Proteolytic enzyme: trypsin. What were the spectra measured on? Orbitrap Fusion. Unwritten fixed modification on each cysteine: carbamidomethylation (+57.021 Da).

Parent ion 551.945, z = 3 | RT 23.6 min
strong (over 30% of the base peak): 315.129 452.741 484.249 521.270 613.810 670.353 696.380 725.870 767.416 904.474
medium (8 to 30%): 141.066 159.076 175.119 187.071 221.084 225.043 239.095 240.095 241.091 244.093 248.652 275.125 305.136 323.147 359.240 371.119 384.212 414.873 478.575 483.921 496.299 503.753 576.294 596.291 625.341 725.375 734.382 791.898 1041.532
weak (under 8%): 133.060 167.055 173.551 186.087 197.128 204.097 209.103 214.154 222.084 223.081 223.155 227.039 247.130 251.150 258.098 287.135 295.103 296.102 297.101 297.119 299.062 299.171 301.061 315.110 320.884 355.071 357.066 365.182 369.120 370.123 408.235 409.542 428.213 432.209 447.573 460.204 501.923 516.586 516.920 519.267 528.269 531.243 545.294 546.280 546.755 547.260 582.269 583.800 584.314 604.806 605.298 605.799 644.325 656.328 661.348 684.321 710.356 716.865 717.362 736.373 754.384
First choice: ADQLGQHHAAEHALR
Est. probability: 99%
Close rivals: nothing close
Formula: C69H108N26O22
Calculated mass: 1652.8131 Da
Intensity explained: 64%
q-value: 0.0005
Measured neutral mass: 1652.813 Da
Assignments:
159.076,a2
175.119,y1
186.087,internal-GQ
187.071,b2
209.103,internal-HA
244.093,internal-DQ
247.130,internal-HH-CO
248.652,y4(2+)
275.125,internal-HH
287.135,a3
297.119,b3-H2O
299.171,internal-QLG
315.129,b3
323.147,internal-GQH
359.240,y3
384.212,y7(2+)
428.213,b4
452.741,y8(2+)
460.204,internal-GQHH
496.299,y4
521.270,y9(2+)
528.269,y14(3+)
576.294,y10-H2O(2+)
604.806,y11-H2O(2+)
605.298,y11-NH3(2+)
605.799,y11-NH3(2+) M+1
613.810,y11(2+)
625.341,y5
661.348,y12-H2O(2+)
670.353,y12(2+)
696.380,y6
725.375,y13-H2O(2+)
725.870,y13-NH3(2+)
734.382,y13(2+)
767.416,y7
791.898,y14(2+)
904.474,y8
1041.532,y9